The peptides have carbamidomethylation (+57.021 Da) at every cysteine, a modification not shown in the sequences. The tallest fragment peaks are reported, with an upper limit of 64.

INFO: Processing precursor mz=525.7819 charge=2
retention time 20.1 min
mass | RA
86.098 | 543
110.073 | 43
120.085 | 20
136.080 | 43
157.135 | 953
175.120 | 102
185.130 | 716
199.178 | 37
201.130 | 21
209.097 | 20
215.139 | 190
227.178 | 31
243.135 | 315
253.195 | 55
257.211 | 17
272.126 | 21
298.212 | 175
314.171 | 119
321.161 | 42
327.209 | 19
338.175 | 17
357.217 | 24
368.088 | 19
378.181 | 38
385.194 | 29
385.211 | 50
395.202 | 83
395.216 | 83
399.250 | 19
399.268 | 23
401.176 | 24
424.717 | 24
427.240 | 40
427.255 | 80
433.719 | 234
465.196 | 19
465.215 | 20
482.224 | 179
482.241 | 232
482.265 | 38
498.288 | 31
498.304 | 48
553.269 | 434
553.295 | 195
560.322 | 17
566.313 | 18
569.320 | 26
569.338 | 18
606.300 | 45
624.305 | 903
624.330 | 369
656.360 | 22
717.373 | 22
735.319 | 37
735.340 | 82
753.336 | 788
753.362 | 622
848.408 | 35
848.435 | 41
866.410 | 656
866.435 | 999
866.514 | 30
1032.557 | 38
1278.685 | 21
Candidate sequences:
1. AILEAASGYR - 0.99
Chemical formula: C46H75N13O15
Calculated mass: 1049.5506 Da
Error: -1.2 ppm
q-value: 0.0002
Protein: Large ribosomal subunit protein bL20 (rplT, A0A2U8NV05)
Species: Streptomyces globisporus
Measured neutral mass: 1049.549 Da
Stretches of unproven order: A1-I2, G8-Y9
Annotation: 866.435: y8+ | 157.135: a2+ | 624.305: y6+ | 185.130: b2+ | 753.362: y7+ | 86.098: imm. L/I | 553.269: y5+ | 243.135: internal LE | 433.719: y8++ | 482.241: y4+ | 215.139: internal LE-CO | 298.212: b3+ | 314.171: internal LEA | 175.120: y1+ | 395.202: y3+ | 735.340: y7-H2O+ | 427.255: b4+ | 606.300: y6-H2O+ | 321.161: y2-NH3+ | 848.435: y8-H2O+ | 378.181: y3-NH3+ | 498.288: b5+ | 424.717: y8-H2O++ | 656.360: b7+ | 272.126: internal EAA | 465.215: y4-NH3+ | 569.338: b6+

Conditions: This one is from Streptomyces globisporus. Protease: trypsin. Recorded on TripleTOF 5600.